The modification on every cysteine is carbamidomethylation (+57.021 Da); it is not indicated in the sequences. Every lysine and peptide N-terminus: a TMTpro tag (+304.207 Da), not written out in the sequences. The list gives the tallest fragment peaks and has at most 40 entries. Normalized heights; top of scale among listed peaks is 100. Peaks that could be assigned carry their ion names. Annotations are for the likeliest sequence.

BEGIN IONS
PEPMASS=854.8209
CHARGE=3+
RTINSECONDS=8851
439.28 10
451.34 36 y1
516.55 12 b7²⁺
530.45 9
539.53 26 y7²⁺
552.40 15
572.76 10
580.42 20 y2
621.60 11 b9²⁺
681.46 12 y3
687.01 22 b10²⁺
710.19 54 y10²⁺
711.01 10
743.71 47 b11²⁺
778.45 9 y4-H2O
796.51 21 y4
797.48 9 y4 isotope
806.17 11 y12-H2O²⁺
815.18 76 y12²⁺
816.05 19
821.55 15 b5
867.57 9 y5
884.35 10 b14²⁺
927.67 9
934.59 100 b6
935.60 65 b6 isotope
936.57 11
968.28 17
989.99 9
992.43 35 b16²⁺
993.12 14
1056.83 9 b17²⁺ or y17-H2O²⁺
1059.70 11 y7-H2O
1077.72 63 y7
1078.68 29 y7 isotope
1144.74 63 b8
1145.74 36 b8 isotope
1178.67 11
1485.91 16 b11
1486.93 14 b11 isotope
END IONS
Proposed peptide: QSATEIPLPMLPLADTEK, probability 0.99
Modified residues: only the fixed ones
Explained intensity: 86%
Bond coverage: 12 of 17
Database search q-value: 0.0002
Residues whose order the peaks leave open: Q1-E5, P12-L13

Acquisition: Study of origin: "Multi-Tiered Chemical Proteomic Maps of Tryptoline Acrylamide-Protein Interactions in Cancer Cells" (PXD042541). Taxon: Homo sapiens. The sample: strain: Ramos; material: cells. The protease here was trypsin. Dissociation method: CID. Low-resolution MS/MS; allow 0.5 m/z on fragment masses.